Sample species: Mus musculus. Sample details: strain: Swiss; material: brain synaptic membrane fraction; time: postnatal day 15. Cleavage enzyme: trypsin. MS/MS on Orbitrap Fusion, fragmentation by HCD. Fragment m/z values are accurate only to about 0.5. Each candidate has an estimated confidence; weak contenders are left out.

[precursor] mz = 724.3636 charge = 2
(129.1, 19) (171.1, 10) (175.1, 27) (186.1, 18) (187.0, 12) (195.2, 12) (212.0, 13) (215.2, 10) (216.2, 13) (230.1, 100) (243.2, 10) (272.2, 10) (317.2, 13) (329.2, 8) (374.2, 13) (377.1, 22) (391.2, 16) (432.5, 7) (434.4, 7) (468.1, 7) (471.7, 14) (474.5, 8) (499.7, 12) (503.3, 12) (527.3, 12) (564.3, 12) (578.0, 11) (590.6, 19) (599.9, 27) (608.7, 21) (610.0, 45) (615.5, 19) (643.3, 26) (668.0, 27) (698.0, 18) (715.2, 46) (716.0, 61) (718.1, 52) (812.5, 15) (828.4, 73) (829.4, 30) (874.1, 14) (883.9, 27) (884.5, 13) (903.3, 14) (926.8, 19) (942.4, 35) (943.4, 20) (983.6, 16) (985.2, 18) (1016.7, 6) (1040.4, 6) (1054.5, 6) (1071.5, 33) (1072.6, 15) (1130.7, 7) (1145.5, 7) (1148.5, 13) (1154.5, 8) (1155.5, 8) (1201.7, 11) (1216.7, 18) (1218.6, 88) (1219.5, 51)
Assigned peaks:
ion	m/z
y1	175.1
b2-H2O	212.0
b2	230.1
y3	374.2
b3	377.1
y8(2+)	471.7
y4	503.3
y10(2+)	610.0
prec-H2O(2+)	715.2
y7	828.4
y7 M+1	829.4
y8	942.4
y8 M+1	943.4
y9-NH3	1054.5
y9	1071.5
y9 M+1	1072.6
b10	1145.5
y10	1218.6
y10 M+1	1219.5
Candidate sequences:
1. TQFENPVEEAKR	secure, 99%
Mods: none
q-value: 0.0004
Protein match: Membrane-associated guanylate kinase, WW and PDZ domain-containing protein 3 (Magi3, Q9EQJ9)
Protein positions: 368-379
Taxon: Mus musculus
Measured neutral mass: 1446.713 Da
Order taken from the database: T1-Q2, P6-E8